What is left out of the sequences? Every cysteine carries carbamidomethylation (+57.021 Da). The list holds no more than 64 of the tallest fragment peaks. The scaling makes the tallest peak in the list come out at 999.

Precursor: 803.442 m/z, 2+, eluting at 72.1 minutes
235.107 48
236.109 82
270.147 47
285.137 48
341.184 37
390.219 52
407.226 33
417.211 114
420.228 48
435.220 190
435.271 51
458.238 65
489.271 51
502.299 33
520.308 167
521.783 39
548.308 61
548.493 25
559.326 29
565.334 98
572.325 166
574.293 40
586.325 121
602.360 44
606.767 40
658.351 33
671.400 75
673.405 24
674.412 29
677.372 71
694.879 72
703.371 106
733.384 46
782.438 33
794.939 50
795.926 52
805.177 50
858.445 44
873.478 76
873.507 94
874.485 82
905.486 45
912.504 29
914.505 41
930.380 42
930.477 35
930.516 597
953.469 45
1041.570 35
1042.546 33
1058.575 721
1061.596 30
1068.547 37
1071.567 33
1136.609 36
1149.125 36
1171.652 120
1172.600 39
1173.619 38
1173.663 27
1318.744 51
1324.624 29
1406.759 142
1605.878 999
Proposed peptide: SLSFIQGTTVHFLR [0.99]
Explained intensity: 66%; Backbone bonds with an ion: 9 of 13; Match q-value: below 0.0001; Neutral mass: 1604.869 Da; Order not fixed by the main ion series: S1-L2, F12-R14
Fragment annotation: [(235.107, "internal SF"), (270.147, "b3-H2O"), (285.137, "internal HF"), (407.226, "a4"), (417.211, "b4-H2O"), (435.220, "b4"), (435.271, "y3"), (548.308, "b5"), (572.325, "y4"), (586.325, "y10^2+"), (658.351, "b6-H2O"), (671.400, "y5"), (694.879, "y12-NH3^2+"), (703.371, "y12^2+"), (733.384, "b7"), (794.939, "precursor-NH3^2+"), (873.507, "y7"), (912.504, "y8-H2O"), (930.516, "y8"), (1058.575, "y9"), (1171.652, "y10"), (1318.744, "y11"), (1605.878, "precursor")]

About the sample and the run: Sample from Flavobacterium johnsoniae. Experimental condition: medium: CYE medium. Digestion enzyme: trypsin. Analysis was carried out on timsTOF Pro.